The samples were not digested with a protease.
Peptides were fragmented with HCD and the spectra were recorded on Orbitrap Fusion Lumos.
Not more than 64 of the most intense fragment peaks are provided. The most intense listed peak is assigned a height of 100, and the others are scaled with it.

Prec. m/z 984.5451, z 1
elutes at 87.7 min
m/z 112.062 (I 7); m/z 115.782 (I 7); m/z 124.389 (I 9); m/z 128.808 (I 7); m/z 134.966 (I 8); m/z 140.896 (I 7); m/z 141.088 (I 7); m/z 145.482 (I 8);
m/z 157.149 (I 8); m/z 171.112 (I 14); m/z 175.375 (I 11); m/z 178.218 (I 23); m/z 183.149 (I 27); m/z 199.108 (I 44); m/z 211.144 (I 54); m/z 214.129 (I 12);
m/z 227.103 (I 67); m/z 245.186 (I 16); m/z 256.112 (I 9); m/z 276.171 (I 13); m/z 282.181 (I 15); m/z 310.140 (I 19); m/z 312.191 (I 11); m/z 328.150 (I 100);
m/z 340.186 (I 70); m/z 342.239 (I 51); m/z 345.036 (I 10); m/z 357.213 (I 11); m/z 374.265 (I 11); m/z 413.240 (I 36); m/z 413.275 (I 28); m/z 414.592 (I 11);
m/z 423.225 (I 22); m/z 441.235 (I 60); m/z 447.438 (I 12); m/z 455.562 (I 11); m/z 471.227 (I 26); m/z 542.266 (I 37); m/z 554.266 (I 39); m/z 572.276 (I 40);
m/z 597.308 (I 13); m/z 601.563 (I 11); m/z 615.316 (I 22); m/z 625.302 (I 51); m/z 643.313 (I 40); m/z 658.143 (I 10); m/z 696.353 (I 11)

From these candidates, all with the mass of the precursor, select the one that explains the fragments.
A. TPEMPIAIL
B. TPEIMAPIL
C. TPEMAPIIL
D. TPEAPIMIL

It's B: TPEIMAPIL. b and y ions that find a matching peak: 3 for A, 8 for B, 3 for C and 3 for D.

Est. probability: 0.99
Identified fragments: 171.112 -> a2; 183.149 -> PI-CO internal; 199.108 -> b2; 211.144 -> PI internal; 227.103 -> PE internal; 245.186 -> y2; 282.181 -> API internal; 328.150 -> b3; 340.186 -> PEI internal; 342.239 -> y3; 413.240 -> a4; 413.275 -> y4; 423.225 -> b4-H2O; 441.235 -> b4; 471.227 -> PEIM internal; 542.266 -> PEIMA internal; 554.266 -> b5-H2O; 572.276 -> b5; 615.316 -> a6; 625.302 -> b6-H2O; 643.313 -> b6